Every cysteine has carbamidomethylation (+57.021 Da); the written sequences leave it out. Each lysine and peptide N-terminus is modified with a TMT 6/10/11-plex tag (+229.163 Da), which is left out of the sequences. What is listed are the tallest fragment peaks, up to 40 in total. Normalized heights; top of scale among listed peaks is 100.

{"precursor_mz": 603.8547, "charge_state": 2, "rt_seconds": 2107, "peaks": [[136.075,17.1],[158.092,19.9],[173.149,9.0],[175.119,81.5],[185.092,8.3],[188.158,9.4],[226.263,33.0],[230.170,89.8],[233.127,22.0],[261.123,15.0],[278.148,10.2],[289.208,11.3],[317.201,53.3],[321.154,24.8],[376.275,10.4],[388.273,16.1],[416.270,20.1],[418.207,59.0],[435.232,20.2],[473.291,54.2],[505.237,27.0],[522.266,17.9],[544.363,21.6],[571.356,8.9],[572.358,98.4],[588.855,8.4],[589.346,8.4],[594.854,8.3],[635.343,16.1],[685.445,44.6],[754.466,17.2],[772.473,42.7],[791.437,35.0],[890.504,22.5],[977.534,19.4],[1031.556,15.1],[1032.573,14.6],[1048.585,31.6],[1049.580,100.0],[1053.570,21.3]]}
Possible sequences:
1) SVGVISPYR [99%]
Precursor mass error: -1.9 ppm; Share of listed intensity explained: 74%; Cleavages seen: 7 of 8; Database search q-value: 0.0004; Organism: Homo sapiens; Observed mass: 1205.695 Da; Order not fixed by the main ion series: P7-Y8
Peak annotations:
136.075	imm(Y)
158.092	y1-17
175.119	y1
185.092	int(SP)
230.170	tag ion
233.127	int(PY-28)
261.123	int(PY)
289.208	a1
317.201	b1
321.154	y2-17
388.273	a2
416.270	b2
418.207	y3-17
435.232	y3
473.291	b3
505.237	y4-17
522.266	y4
544.363	a4
572.358	b4
594.854	parent-18^2
635.343	y5
685.445	b5
754.466	b6-18
772.473	b6
791.437	y7
890.504	y8

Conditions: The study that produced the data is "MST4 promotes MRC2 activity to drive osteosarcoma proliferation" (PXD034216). Species: Homo sapiens. Sample conditions: strain: SaOS-2; material: osteosarcoma cells; tmt mix: MST4 overexpression and empty vector control, three replicates each. Digestion of the proteins employed trypsin. MS instrument: Orbitrap Fusion | fragmentation: HCD.